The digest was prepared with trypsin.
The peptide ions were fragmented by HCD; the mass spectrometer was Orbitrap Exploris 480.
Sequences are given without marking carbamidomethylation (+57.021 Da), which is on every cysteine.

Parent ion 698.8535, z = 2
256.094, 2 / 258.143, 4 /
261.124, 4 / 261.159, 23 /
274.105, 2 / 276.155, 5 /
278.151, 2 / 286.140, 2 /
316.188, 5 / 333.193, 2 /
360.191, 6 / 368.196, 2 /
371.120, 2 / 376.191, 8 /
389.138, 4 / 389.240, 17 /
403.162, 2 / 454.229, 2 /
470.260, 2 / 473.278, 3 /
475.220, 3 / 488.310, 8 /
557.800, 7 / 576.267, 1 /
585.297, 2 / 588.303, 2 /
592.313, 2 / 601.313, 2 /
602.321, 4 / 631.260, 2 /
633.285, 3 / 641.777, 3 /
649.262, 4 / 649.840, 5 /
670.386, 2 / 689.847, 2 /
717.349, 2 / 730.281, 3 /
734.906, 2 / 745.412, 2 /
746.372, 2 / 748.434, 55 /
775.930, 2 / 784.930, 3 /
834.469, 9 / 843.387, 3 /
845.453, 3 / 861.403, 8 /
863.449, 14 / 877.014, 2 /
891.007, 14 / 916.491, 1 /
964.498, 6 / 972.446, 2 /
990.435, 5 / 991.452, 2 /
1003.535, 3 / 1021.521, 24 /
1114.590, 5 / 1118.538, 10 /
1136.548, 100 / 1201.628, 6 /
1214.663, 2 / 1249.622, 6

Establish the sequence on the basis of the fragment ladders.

For precursor m/z 698.8535 and charge 2+: neutral mass 1395.692 Da.

Start at 19.018 (water plus a proton) and follow the y series from the C-terminus:
y2 276.155: +257.137 = possibly E + K, or R + T
y3 389.240: +113.085 = L/I
y4 488.310: +99.070 = V
y6 748.434: +260.124 = possibly L/I + M(+15.99), or P + Y
y7 863.449: +115.015 = D
y8 964.498: +101.049 = T
y9 1021.521: +57.023 = G
y10 1136.548: +115.027 = D
y11 1249.622: +113.074 = L/I
From the end of the y ladder to the whole peptide (MH+): 147.08 = F

Reading the b ions from the N-terminus, with a proton (1.007) as the start:
b2 261.159: +260.152 = possibly F + L/I
b3 376.191: +115.032 = D

Sequence with mass gaps: FLDGTD(260.124 Da)VL(257.137 Da). L = Leu or Ile.

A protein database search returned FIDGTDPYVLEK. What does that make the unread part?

260.124 Da is PY, whose residues add up to 260.116.
257.137 Da is EK, whose residues add up to 257.138.
Total: 1395.692 Da calculated, 1395.692 Da from the precursor.

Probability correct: 0.99
Marked peaks: y10 = 1136.548, y6 = 748.434, y9 = 1021.521, b2 = 261.159, y3 = 389.240, y7 = 863.449, y10-H2O = 1118.538, b3 = 376.191, y4 = 488.310, y11 = 1249.622, int. PYV = 360.191, y8 = 964.498, y2 = 276.155, int. PY = 261.124, y2-H2O = 258.143, int. PYVLE = 602.321, int. PYVL = 473.278, int. DPYV = 475.220, int. DGT-H2O = 256.094, precursor-H2O 2+ = 689.847, int. IDG = 286.140, int. DGT = 274.105